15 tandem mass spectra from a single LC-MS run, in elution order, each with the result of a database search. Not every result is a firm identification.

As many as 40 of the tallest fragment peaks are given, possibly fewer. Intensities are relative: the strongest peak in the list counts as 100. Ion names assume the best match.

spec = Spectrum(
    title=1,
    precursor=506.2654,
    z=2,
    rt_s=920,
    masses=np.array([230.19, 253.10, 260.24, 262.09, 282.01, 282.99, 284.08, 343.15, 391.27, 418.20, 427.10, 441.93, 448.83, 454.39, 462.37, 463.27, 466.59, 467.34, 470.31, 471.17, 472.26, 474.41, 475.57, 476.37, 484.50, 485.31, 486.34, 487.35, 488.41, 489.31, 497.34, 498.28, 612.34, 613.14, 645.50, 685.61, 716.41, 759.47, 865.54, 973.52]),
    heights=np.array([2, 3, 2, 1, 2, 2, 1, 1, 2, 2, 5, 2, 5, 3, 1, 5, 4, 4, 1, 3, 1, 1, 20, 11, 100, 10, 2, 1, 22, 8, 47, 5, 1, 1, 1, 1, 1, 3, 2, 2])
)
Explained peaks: y6 = 759.47 | y7 2+ = 448.83 | b2 = 253.10 | b4-NH3 = 463.27 | parent-H2O 2+ = 497.34
Candidates, best first:
1) DHNIK[Carbamyl]VDK (prob. 0.45)
2) [Carbamyl]-DHNIKVDK (prob. 0.20)
3) none of these (prob. 0.35)
The doubt is over which residue is modified.

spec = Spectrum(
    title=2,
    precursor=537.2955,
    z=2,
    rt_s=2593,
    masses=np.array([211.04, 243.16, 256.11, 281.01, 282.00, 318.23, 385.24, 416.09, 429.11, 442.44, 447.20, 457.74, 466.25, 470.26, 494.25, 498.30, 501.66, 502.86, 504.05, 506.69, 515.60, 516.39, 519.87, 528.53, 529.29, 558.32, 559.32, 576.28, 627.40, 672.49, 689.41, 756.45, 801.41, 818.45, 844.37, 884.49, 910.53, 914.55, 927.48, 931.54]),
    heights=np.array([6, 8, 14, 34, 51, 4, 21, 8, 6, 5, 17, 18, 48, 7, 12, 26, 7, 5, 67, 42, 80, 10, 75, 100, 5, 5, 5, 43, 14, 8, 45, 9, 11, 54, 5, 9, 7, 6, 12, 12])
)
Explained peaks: y2 = 318.23 | y3 = 447.20 | y4 = 576.28 | y5 = 689.41 | y6 = 818.45 | y7 = 931.54 | y7 2+ = 466.25 | b3 = 256.11 | b4 = 385.24 | b5 = 498.30 | b6 = 627.40 | b7 = 756.45 | b8 = 927.48 | y4-H2O = 558.32 | y4-NH3 = 559.32 | y5-NH3 = 672.49 | y6-NH3 = 801.41 | y7-NH3 = 914.55 | b8-NH3 = 910.53 | a5 = 470.26 | parent-H2O 2+ = 528.53
Candidates, best first:
1) AAIELEEK[Carbamyl]K (prob. 0.90)

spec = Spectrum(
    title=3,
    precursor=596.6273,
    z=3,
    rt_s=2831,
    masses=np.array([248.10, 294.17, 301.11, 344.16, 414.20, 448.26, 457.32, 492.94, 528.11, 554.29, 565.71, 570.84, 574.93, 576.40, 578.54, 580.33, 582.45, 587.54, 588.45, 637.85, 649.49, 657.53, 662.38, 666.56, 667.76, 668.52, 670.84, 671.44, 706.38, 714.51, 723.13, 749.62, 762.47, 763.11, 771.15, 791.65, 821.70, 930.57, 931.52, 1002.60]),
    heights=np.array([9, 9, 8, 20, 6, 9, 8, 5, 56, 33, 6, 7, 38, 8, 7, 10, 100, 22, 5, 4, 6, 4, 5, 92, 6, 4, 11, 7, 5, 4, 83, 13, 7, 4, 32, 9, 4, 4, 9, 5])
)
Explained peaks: y2 = 248.10 | y4 = 448.26 | y11 2+ = 637.85 | y12 2+ = 666.56 | y13 2+ = 723.13 | y14 2+ = 791.65 | y14 3+ = 528.11 | b2 = 344.16 | b3 = 457.32 | b8 2+ = 492.94 | b11 2+ = 670.84 | b12 2+ = 706.38 | b13 2+ = 771.15 | b14 2+ = 821.70 | y12-H2O 2+ = 657.53
Candidates, best first:
1) [Carbamyl]-YHLGANRELQDAETK (prob. 0.85)
2) none of these (prob. 0.15)

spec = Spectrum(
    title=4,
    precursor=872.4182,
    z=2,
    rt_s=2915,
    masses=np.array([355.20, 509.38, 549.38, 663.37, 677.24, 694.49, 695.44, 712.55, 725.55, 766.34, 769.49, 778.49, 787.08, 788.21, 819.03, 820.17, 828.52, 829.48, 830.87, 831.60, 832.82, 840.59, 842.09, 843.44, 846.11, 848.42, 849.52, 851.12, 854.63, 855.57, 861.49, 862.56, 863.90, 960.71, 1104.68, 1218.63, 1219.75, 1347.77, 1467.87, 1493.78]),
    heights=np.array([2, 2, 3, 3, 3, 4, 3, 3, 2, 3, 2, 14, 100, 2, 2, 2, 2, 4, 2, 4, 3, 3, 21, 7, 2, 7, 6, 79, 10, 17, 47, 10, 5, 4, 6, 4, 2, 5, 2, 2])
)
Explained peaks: y4 = 549.38 | y5 = 663.37 | y7 = 861.49 | y8 = 960.71 | y10 = 1104.68 | y11 = 1218.63 | y12 = 1347.77 | y14 2+ = 787.08 | y7-H2O = 843.44 | b4-NH3 = 509.38 | b7-H2O = 766.34 | b13-NH3 = 1493.78 | a8 = 855.57 | y7 M+1 = 862.56 | y11 M+1 = 1219.75
Candidates, best first:
1) [Carbamyl]-KPQENGSVPTNWESK (prob. 0.80)
2) K[Carbamyl]PQENGSVPTNWESK (prob. 0.10)
The doubt is over which residue is modified.

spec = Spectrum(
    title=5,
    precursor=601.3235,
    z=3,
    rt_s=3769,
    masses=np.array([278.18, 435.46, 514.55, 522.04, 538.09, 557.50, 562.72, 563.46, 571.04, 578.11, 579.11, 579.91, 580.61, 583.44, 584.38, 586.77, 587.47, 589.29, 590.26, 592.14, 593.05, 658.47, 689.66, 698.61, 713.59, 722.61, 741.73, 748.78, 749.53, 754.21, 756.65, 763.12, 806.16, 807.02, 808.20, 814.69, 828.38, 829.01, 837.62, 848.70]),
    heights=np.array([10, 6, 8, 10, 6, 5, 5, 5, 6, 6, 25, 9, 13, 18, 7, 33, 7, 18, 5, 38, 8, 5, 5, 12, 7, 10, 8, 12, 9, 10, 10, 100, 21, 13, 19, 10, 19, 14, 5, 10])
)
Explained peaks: y2 = 278.18 | b7 2+ = 435.46 | b10 2+ = 562.72 | b13 2+ = 698.61 | b14 2+ = 763.12 | b15 2+ = 828.38
Candidates, best first:
1) [Carbamyl]-AILRRSEIAAPSSEMK (prob. 0.30)
2) none of these (prob. 0.70)

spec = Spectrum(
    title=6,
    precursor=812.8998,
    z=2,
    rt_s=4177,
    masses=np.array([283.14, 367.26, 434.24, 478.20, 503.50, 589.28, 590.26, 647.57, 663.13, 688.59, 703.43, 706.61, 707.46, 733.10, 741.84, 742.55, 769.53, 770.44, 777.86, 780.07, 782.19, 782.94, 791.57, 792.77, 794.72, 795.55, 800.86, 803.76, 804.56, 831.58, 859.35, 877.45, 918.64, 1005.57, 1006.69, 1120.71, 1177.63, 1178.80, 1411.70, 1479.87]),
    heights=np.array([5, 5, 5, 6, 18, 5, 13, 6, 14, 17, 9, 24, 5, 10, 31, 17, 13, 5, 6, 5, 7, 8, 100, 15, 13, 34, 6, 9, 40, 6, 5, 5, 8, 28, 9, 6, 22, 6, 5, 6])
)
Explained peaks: y4 = 434.24 | y5 = 590.26 | y6 = 703.43 | y7 = 831.58 | y8 = 918.64 | y9 = 1005.57 | y9 2+ = 503.50 | y10 = 1120.71 | y11 = 1177.63 | y11 2+ = 589.28 | y12 2+ = 663.13 | y13 = 1411.70 | y13 2+ = 706.61 | y14 2+ = 741.84 | y14-H2O 2+ = 733.10 | b3-H2O = 283.14 | parent-H2O 2+ = 803.76 | y9 M+1 = 1006.69 | y11 M+1 = 1178.80
Candidates, best first:
1) [Carbamyl]-VASFGDSSQLRTGEK (prob. 0.90)

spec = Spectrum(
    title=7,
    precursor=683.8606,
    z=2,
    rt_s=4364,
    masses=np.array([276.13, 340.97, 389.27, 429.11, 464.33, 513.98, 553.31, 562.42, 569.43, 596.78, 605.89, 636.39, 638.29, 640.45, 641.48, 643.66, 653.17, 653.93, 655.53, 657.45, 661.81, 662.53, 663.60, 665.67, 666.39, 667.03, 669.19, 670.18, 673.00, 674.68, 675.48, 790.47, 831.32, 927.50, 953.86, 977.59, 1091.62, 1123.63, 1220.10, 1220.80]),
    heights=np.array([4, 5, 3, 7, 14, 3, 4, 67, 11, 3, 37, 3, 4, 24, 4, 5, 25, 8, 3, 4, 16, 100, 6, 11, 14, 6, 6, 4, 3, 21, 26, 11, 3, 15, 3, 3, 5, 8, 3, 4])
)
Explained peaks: y2 = 276.13 | y3 = 389.27 | y5 = 662.53 | y6 = 790.47 | y7 = 927.50 | y7 2+ = 464.33 | y8 2+ = 513.98 | y9 = 1123.63 | y9 2+ = 562.42 | y10 2+ = 605.89 | b9 = 1091.62 | y9-H2O 2+ = 553.31 | parent-H2O 2+ = 674.68 | y5 M+1 = 663.60
Candidates, best first:
1) [Carbamyl]-LSPVHQC[Carbamidomethyl]LLEK (prob. 0.85)
2) none of these (prob. 0.15)

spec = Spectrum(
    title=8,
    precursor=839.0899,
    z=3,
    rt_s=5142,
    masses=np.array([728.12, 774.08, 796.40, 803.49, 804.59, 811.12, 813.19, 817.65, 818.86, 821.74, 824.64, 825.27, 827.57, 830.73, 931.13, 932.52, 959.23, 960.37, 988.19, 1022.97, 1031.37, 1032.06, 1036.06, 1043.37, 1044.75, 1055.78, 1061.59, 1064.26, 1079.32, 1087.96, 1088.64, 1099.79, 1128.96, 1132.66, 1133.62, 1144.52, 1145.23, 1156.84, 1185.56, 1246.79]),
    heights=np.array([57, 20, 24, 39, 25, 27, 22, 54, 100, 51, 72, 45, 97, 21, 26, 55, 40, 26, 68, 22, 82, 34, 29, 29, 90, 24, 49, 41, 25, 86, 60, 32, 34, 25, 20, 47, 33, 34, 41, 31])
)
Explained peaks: y6 = 803.49 | y7 = 932.52 | y8 = 1061.59 | y9 = 1132.66 | y10 = 1246.79 | y14 2+ = 811.12 | y19 2+ = 1044.75 | y20 2+ = 1087.96 | b11 = 1099.79 | b12 = 1156.84 | b15 2+ = 728.12 | b20 2+ = 1064.26 | b21 2+ = 1128.96 | y20-H2O 2+ = 1079.32 | y6 M+1 = 804.59 | y9 M+1 = 1133.62
Candidates, best first:
1) QLVSPAGNQGFGLNAEEENK[Carbamyl]EIK (prob. 0.90)

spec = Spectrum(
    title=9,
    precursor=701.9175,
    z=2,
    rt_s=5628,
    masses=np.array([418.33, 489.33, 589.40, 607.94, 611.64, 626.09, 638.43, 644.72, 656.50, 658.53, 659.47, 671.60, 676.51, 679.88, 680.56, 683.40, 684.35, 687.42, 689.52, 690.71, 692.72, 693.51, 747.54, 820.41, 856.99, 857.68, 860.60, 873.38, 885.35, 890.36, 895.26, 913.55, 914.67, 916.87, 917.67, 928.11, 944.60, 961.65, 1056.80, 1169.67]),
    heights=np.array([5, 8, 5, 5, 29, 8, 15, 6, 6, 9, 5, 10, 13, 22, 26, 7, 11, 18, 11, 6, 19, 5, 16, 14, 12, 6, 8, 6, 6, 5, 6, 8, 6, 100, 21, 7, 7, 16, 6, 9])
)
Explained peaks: y4 = 418.33 | y5 = 589.40 | y6 = 676.51 | y7 = 747.54 | y8 = 860.60 | y9 = 961.65 | b7 = 656.50 | b12 = 1169.67 | y6-H2O = 658.53 | y9-NH3 = 944.60 | y12-H2O 2+ = 607.94 | b7-H2O = 638.43
Candidates, best first:
1) GISAITIASK[Carbamyl]AISK (prob. 0.90)

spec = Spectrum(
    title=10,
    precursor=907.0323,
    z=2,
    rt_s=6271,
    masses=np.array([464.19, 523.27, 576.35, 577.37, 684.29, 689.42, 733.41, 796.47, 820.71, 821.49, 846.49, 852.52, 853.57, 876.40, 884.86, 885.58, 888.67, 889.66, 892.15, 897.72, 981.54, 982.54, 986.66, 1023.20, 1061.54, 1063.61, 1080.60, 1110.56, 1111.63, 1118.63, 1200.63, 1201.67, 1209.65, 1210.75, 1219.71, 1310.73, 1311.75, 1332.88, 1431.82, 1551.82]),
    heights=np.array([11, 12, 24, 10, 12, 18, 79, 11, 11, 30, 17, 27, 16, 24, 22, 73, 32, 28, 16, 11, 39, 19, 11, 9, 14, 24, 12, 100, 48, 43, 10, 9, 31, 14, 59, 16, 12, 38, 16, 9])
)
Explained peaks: y4 = 523.27 | y6 = 733.41 | y7 = 846.49 | y9 = 1061.54 | y10 = 1118.63 | y11 = 1219.71 | y12 = 1332.88 | y13 = 1431.82 | b10 = 1080.60 | b4-NH3 = 464.19 | b5-H2O = 576.35 | b10-NH3 = 1063.61 | b8-H2O or y15 2+ = 821.49
Candidates, best first:
1) [Carbamyl]-KPIVITGSQIPITFQK (prob. 0.75)
2) K[Carbamyl]PIVITGSQIPITFQK (prob. 0.10)
The doubt is over which residue is modified.

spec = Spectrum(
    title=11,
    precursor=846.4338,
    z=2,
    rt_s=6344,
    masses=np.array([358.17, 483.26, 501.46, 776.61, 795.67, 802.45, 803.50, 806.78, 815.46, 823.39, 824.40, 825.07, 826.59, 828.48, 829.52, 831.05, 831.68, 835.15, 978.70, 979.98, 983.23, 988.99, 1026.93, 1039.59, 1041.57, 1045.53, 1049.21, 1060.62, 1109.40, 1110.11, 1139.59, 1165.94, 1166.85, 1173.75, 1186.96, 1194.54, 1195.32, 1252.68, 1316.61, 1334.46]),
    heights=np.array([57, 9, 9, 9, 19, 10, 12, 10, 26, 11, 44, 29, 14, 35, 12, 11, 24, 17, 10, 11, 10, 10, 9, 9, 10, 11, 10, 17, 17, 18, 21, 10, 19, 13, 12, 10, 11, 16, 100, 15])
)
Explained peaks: y4 = 358.17 | b5 = 501.46 | y8-H2O = 815.46 | y11-H2O = 1060.62 | b5-H2O = 483.26 | b13-H2O = 1316.61
Candidates, best first:
1) [Carbamyl]-AGETVLGTSFQTVPGGK (prob. 0.40)
2) none of these (prob. 0.60)

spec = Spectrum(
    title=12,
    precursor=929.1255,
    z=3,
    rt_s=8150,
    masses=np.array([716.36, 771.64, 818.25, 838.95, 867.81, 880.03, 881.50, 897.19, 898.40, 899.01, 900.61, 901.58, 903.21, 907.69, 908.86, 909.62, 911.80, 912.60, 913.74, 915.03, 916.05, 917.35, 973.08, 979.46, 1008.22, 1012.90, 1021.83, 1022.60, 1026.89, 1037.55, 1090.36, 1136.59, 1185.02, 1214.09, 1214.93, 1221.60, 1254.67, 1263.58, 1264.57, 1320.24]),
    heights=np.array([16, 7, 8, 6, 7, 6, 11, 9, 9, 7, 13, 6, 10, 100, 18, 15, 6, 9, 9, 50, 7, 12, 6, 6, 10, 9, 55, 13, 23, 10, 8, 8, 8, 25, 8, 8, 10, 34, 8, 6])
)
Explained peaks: y8 = 771.64 | y9 = 900.61 | y10 = 1037.55 | y18 2+ = 973.08 | y19 2+ = 1021.83 | y20 2+ = 1090.36 | y23 3+ = 838.95 | b8 = 912.60 | b17 2+ = 1008.22 | b24 2+ = 1320.24 | a6 = 716.36 | y9 M+1 = 901.58
Candidates, best first:
1) [Carbamyl]-LDFTSHPALGDYQFLHEIAGNATPK (prob. 0.30)
2) none of these (prob. 0.70)

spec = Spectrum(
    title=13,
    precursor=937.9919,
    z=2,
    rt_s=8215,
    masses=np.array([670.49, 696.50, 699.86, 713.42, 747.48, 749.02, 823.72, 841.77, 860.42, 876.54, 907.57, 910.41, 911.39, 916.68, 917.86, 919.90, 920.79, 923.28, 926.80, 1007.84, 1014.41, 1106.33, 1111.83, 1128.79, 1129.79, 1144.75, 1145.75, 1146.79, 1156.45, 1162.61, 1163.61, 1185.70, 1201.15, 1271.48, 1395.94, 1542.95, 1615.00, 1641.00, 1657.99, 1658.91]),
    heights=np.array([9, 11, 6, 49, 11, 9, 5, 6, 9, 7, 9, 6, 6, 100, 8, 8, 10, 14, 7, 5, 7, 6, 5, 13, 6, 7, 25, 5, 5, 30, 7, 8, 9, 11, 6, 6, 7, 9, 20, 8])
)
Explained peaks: y7 = 747.48 | y8 = 860.42 | y11 = 1162.61 | b5 = 713.42 | b9 = 1128.79 | b10 = 1185.70 | b12 = 1395.94 | b13 = 1542.95 | b14 = 1657.99 | y11-H2O = 1144.75 | y11-NH3 = 1145.75 | b5-NH3 = 696.50 | b7-H2O = 910.41 | b7-NH3 = 911.39 | b14-NH3 = 1641.00 | b9 M+1 = 1129.79 | y11-NH3 M+1 = 1146.79 | y11 M+1 = 1163.61 | b14 M+1 = 1658.91
Candidates, best first:
1) [Carbamyl]-WRVIDQSSLGPLFDAK (prob. 0.80)
2) none of these (prob. 0.20)

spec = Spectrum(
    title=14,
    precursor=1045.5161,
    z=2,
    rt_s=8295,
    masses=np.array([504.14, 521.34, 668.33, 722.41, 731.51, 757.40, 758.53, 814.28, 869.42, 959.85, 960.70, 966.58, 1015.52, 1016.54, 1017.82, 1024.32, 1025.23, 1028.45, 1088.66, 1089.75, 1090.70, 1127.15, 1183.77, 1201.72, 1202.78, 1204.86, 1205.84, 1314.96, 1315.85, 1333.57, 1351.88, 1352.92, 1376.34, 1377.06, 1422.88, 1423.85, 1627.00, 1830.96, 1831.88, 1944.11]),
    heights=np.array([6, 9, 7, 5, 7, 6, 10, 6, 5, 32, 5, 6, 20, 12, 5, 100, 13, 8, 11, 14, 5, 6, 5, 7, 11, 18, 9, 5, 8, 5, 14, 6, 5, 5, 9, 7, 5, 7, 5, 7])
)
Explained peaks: y6 = 731.51 | y11 = 1204.86 | y12 = 1351.88 | y13 = 1422.88 | y15 = 1627.00 | y15 2+ = 814.28 | b4 = 521.34 | b5 = 668.33 | b13 2+ = 758.53 | b16 = 1830.96 | b17 = 1944.11 | b4-NH3 = 504.14 | b6-NH3 = 722.41 | b7-NH3 = 869.42 | a11 = 1202.78 | y8 or y17 2+ = 959.85 | y11 M+1 = 1205.84 | y12 M+1 = 1352.92 | y13 M+1 = 1423.85 | b16 M+1 = 1831.88
Candidates, best first:
1) [Carbamyl]-EYQGFAFGMGVERIAMLK (prob. 0.80)
2) none of these (prob. 0.20)

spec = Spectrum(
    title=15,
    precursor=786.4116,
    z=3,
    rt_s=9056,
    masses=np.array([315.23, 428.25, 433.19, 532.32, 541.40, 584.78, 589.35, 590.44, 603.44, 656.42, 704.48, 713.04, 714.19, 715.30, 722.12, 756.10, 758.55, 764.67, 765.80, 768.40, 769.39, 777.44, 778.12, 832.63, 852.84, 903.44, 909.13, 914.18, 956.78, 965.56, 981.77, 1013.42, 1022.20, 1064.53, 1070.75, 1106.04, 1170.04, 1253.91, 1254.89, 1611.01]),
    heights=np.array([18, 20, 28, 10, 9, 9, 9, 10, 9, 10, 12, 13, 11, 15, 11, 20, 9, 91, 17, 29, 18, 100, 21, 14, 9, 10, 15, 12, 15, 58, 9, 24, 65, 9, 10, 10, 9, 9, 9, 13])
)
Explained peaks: y4 = 433.19 | y5 = 532.32 | y6 = 603.44 | y7 = 704.48 | y8 = 832.63 | y9 = 903.44 | y17 2+ = 909.13 | y18 2+ = 965.56 | y19 2+ = 1022.20 | b3 = 315.23 | b4 = 428.25 | b5 = 541.40 | b20 2+ = 1070.75 | b21 2+ = 1106.04 | y18-H2O 2+ = 956.78
Candidates, best first:
1) [Carbamyl]-DGVILNDESLELLAQTAVSQAK (prob. 0.35)
2) none of these (prob. 0.65)

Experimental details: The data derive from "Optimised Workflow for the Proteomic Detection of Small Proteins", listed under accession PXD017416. Origin (species): Bacillus subtilis subsp. subtilis str. 168. Sample conditions: strain: 168 trp+; material: cells; extract: Lys-C digest; method: LTQ Orbitrap Elite, CID. Fragmentation by CID. MS2 resolution: low (0.5 m/z tolerance).